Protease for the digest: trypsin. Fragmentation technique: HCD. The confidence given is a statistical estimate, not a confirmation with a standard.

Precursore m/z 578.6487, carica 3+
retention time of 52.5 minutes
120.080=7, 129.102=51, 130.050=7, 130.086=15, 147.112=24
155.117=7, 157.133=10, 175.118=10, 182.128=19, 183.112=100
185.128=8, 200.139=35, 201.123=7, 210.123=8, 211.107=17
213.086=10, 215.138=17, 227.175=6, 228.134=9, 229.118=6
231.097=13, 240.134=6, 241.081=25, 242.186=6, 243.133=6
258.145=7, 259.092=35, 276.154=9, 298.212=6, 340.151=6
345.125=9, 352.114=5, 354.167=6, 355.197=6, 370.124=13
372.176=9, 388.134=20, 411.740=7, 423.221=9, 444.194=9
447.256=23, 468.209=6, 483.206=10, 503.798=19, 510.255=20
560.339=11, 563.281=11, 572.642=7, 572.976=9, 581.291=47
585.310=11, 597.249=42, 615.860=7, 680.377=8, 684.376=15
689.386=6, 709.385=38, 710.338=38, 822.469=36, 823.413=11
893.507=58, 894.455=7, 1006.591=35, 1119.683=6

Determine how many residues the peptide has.
The peptide has 15 residues.

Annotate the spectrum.
Imm-F	120.080
y1-H2O	129.102
y1-NH3	130.086
y1	147.112
internal-LA-CO	157.133
internal-LA	185.128
a2	200.139
internal-VE-CO	201.123
b2-H2O	210.123
b2-NH3	211.107
internal-EI-CO	215.138
internal-IL	227.175
b2	228.134
internal-VE	229.118
internal-EE-CO	231.097
internal-EE-H2O	241.081
internal-LK	242.186
internal-EI	243.133
y2-H2O	258.145
internal-EE	259.092
y2	276.154
internal-ILA	298.212
b3-NH3	340.151
internal-EEI-H2O	354.167
y6^2	355.197
internal-EEE-H2O	370.124
internal-EEI	372.176
internal-EEE	388.134
y7^2	411.740
y3	423.221
y8^2	447.256
b4-H2O	468.209
y9^2	503.798
y4	510.255
y10^2	560.339
y5-H2O	563.281
p-H2O^3	572.642
p-NH3^3	572.976
y5	581.291
b5-H2O	597.249
y11-H2O^2	615.860
y12-H2O^2	680.377
y12^2	689.386
y6	709.385
b6-H2O	710.338
y7	822.469
b7-H2O	823.413
y8	893.507
b8-H2O	894.455
y9	1006.591
y10	1119.683

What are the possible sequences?
QVEEEILALKASFEK 99%

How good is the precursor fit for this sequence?
The calculated m/z is 578.6488, so the error is -0.3 ppm.

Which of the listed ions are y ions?
y1, y2, y3, y4, y5, y6, y7, y8, y9, y10 and y12.